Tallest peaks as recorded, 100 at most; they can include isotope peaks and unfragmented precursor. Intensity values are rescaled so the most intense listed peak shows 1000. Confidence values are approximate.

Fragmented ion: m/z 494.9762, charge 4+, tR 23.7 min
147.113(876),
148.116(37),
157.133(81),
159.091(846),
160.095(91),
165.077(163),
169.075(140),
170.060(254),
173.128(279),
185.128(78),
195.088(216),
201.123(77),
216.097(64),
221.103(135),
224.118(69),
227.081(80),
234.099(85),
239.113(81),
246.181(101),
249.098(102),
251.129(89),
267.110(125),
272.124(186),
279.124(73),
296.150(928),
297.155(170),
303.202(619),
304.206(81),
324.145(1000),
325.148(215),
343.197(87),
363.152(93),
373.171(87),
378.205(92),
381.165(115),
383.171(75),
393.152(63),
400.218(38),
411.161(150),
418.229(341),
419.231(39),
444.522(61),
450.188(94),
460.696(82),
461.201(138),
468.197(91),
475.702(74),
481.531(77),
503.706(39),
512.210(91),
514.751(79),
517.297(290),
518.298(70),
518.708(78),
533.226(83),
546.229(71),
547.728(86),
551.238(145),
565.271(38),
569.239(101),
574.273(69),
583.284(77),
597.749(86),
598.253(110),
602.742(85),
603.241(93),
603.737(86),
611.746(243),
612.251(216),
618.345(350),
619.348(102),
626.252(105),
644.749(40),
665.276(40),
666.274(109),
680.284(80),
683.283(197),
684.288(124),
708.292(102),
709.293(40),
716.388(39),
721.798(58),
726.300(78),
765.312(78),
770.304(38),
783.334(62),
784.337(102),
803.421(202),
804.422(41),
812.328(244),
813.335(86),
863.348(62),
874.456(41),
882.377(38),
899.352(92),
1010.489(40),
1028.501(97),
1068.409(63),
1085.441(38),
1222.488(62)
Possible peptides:
- HWGSTNEHGSEHTVDGVK (0.99)
Calculated mass: 1975.8773 Da | Precursor error: -0.8 ppm | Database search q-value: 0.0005 | Protein: Carbonic anhydrase 1 (CA1, P00915) | Protein positions: 97-114 | Measured neutral mass: 1975.876 Da | Specificity: one end was not made by the enzyme | Residues the ladder does not order: H1-W2, S10-E11
Interpreted peaks:
* 324.145 = b2
* 296.150 = a2
* 147.113 = y1
* 159.091 = W immonium
* 303.202 = y3
* 618.345 = y6
* 418.229 = y4
* 517.297 = y5
* 173.128 = TV-CO internal
* 812.328 = b7
* 611.746 = b11^2
* 612.251 = b11^2+i
* 195.088 = HG internal
* 325.148 = b2+i
* 683.283 = b6
* 272.124 = VDG internal
* 297.155 = a2+i
* 411.161 = EHGS internal
* 551.238 = b5-H2O
* 221.103 = HT-H2O internal
* 267.110 = EH internal
* 684.288 = b6+i
* 381.165 = b3
* 784.337 = a7
* 619.348 = y6+i
* 249.098 = EH-H2O internal
* 569.239 = b5
* 246.181 = y2
* 1028.501 = y10
* 450.188 = b4-H2O
* 363.152 = b3-H2O
* 603.241 = b11-NH3^2
* 378.205 = y7^2
* 160.095 = W immonium+i
* 468.197 = b4
* 373.171 = TVDG internal
* 813.335 = b7+i
* 602.742 = b11-H2O^2
* 239.113 = HT internal
* 304.206 = y3+i
* 680.284 = b12^2
* 514.751 = y10^2
* 201.123 = TV internal
* 583.284 = y11^2
* 518.298 = y5+i
* 574.273 = y11-H2O^2
* 216.097 = TN internal
* 1222.488 = b11
* 721.798 = b13-H2O^2
* 665.276 = b6-H2O
* 1010.489 = y10-H2O
* 419.231 = y4+i
* 503.706 = b9^2
* 400.218 = y4-H2O
* 148.116 = y1+i

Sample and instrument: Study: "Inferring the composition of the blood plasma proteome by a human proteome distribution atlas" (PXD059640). This sample is of Homo sapiens origin. The study builds a proteome atlas of 18 human organs and 8 abundant blood cell types to infer which organs and cells contribute proteins to blood plasma, and applies organ-enriched protein panels to plasma from patient cohorts such as sepsis, pancreatitis and myocardial injury. These runs are gel-slice fractions of an erythrocyte lysate from a healthy donor. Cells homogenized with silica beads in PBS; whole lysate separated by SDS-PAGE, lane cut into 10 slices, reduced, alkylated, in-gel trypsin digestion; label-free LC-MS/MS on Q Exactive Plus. Protease used: trypsin. Spectra were acquired by HCD fragmentation.